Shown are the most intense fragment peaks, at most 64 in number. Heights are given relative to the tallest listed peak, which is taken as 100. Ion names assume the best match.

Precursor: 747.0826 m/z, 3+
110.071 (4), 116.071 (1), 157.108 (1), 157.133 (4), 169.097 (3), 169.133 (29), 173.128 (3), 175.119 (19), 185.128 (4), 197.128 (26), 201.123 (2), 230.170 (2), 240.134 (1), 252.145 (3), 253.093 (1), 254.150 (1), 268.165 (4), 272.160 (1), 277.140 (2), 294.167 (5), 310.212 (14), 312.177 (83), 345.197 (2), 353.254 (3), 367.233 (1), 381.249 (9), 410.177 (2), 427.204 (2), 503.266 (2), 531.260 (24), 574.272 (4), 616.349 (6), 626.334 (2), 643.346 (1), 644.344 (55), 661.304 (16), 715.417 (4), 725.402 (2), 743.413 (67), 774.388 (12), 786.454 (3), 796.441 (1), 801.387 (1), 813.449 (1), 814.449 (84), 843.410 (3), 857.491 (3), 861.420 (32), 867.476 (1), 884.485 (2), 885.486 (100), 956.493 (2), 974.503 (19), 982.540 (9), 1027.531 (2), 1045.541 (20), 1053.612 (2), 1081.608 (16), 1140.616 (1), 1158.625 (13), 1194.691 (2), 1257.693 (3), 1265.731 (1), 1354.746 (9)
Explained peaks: 175.119 y1 +R, 312.177 y2 +H, 427.204 y3 +D, 574.272 y4 +F, 661.304 y5 +S, 774.388 y6 +L, 861.420 y7 +S, 974.503 y8 +L, 1045.541 y9 +A, 1158.625 y10 +L, 1257.693 y11 +V, 1354.746 y12 +P, 345.197 b1 +[TMT6plex]-D, 531.260 b3 +GE, 644.344 b4 +I, 743.413 b5 +V, 814.449 b6 +A, 885.486 b7 +A, 982.540 b8 +P, 1081.608 b9 +V, 1194.691 b10 +L, 1265.731 b11 +A, 157.108 y1-18, 294.167 y2-18, 410.177 y3-17, 843.410 y7-18, 956.493 y8-18, 1027.531 y9-18, 1140.616 y10-18, 626.334 b4-18, 725.402 b5-18, 796.441 b6-18, 867.476 b7-18, 503.266 a3, 616.349 a4, 715.417 a5, 786.454 a6, 857.491 a7, 1053.612 a9, 157.133 int LA-28, 169.097 int AP, 169.133 int PV-28, 173.128 int LS-28, 185.128 int LA, 197.128 int PV, 201.123 int LS, 240.134 int AAP, 253.093 int DH, 254.150 int ALS-18, 268.165 int APV, 272.160 int ALS, 310.212 int PVL, 381.249 int APVL, 110.071 imm(H), 230.170 cleaved tag
Putative peptide: [TMT6plex]-DGEIVAAPVLALSLSFDHR [99%]
Calculated mass: 2238.2211 Da
Precursor mass error: +2.2 ppm
Share of listed intensity explained: 98%

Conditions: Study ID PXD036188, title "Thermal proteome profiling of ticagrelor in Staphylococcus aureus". Taxon: Staphylococcus aureus. Conditions of this sample: tmt mix: ticagrelor doses and temperatures (2D thermal proteome profiling). Digestion: trypsin. Tandem mass spectra were obtained on Q Exactive.